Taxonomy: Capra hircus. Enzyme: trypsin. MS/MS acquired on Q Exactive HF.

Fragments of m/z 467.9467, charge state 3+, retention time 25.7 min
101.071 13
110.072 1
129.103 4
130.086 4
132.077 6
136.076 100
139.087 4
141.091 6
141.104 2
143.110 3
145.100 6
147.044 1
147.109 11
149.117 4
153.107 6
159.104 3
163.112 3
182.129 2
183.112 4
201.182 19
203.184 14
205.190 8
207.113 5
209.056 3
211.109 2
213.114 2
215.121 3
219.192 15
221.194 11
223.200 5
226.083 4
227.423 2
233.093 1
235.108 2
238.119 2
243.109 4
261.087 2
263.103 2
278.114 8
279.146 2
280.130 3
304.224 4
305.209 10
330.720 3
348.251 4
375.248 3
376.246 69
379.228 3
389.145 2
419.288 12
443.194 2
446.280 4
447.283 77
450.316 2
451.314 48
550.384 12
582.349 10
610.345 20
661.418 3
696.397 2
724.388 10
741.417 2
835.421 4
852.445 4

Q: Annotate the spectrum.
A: 451.31: y1, 550.38: y2, 376.25: b1, 447.28: b2, 610.35: b3, 724.39: b4, 852.45: b5, 661.42: y3-17, 835.42: b5-17, 348.25: a1, 419.29: a2, 582.35: a3, 696.40: a4, 207.11: int. AY-28, 235.11: int. AY, 243.11: int. NQ, 278.11: int. YN, 101.07: imm(Q), 136.08: imm(Y), 305.21: tag ion

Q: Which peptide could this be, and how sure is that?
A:
1. [iTRAQ8plex]-AAYNQVK[iTRAQ8plex] [99%]

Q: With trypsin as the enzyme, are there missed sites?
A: Zero.

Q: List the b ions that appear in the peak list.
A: b1, b2, b3, b4 and b5.

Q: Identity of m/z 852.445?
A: m/z 852.445 is assigned as b5, that is, the first 5 residues (AAYNQ), charge 1+.

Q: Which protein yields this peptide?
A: Ubiquinol-cytochrome c reductase core protein 2 (A0A8C2S295), residues 353 to 359 (other genes whose proteins hold it: 6).